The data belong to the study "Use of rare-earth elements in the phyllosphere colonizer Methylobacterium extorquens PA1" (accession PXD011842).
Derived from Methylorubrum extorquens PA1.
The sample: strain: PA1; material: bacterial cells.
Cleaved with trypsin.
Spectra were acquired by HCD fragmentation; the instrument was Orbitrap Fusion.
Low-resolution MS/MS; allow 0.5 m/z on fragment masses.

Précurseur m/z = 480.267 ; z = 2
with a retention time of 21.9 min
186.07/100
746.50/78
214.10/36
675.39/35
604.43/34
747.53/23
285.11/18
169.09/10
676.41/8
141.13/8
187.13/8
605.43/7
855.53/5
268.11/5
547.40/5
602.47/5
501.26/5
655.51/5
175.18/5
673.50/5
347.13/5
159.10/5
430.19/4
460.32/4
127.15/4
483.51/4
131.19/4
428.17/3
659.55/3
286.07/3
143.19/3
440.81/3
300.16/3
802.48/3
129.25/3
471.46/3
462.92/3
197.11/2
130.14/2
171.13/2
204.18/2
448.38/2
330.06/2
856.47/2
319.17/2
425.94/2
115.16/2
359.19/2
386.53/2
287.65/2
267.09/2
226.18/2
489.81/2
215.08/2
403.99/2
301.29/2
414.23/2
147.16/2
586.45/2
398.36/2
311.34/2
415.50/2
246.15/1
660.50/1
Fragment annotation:
175.18  y1
186.07  a2
197.11  b2-17
214.10  b2
268.11  b3-17
285.11  b3
347.13  y3
460.32  y4
547.40  y5
604.43  y6
605.43  y6 isotope
675.39  y7
676.41  y7 isotope
746.50  y8
747.53  y8 isotope
Match: NVAAGSLATR 0.99
Backbone bonds with an ion: 7 of 9
Organism: Methylorubrum extorquens